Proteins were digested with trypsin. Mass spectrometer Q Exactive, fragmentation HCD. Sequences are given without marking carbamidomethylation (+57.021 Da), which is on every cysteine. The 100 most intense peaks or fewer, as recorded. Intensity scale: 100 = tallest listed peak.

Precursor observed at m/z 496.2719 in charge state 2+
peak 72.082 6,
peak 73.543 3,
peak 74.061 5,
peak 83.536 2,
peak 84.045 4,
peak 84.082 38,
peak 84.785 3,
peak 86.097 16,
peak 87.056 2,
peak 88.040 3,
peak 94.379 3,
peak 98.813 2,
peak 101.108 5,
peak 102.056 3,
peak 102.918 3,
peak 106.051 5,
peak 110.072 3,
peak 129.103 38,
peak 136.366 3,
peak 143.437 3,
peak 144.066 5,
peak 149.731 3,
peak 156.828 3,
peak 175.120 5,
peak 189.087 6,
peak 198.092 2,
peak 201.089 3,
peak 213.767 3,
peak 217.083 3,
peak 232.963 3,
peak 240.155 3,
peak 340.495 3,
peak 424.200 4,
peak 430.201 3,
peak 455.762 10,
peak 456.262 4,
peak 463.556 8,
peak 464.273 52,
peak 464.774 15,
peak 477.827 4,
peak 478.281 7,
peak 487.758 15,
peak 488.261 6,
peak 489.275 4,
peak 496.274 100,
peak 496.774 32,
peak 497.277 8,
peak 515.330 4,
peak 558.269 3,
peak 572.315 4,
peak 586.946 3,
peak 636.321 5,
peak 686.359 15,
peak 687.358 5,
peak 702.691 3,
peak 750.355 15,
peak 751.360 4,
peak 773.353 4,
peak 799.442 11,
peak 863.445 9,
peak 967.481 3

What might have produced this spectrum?
KLNM[Oxidation]SNIR (0.99)

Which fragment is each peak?
immonium K-NH3 (84.08), immonium L/I (86.10), immonium N (87.06), a1 (101.11), y1 (175.12), parent-CH4SO++ (464.27), parent-CH4SO++ M+1 (464.77), parent-NH3++ (487.76), parent-NH3++ M+1 (488.26), y4 (489.28), parent++ (496.27), parent++ M+1 (496.77), parent++ M+2 (497.28), y5-CH4SO (572.32), y5 (636.32), y6-CH4SO (686.36), y6-CH4SO M+1 (687.36), y6 (750.36), y6 M+1 (751.36), y7-CH4SO (799.44), y7 (863.45)

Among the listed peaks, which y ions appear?
y1, y4, y5, y6 and y7.

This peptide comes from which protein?
RNA polymerase-associated protein RTF1 (RTF1, P53064), residues 460 to 467.

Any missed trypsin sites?
1 found, after K1.

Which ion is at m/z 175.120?
m/z 175.120 corresponds to y1, i.e. the last residue (R), charge 1+.